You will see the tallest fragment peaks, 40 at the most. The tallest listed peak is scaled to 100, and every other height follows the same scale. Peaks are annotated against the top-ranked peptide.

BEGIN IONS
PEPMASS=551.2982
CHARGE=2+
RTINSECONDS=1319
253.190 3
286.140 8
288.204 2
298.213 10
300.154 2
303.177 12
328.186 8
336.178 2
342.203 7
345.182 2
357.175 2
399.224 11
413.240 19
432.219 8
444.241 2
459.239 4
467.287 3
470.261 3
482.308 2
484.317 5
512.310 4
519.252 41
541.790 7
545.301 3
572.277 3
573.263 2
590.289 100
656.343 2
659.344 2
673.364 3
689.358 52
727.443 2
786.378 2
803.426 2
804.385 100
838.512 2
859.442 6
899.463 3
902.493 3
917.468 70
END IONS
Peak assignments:
- 286.14: internal DVA
- 298.21: b3
- 303.18: y3
- 328.19: internal LDV
- 336.18: y7-18^2+
- 342.20: internal LLD
- 345.18: y7^2+
- 399.22: internal LDVA
- 413.24: b4
- 432.22: y4
- 459.24: y9^2+
- 484.32: a5
- 512.31: b5
- 519.25: y5
- 572.28: y6-18
- 573.26: y6-17
- 590.29: y6
- 689.36: y7
- 786.38: y8-18
- 804.39: y8
- 899.46: y9-18
- 917.47: y9
Matches:
  ALLDVASEAGR (very high)
PTMs: none
Theoretical neutral mass: 1100.5826 Da
Mass error: -0.7 ppm
Intensity explained: 91%
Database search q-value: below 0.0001
Species: Myxococcus xanthus

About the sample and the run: Sampled organism(s): Myxococcus xanthus DK 1622. Proteolytic enzyme: trypsin. Fragmentation by HCD; spectra measured on Orbitrap Exploris 480.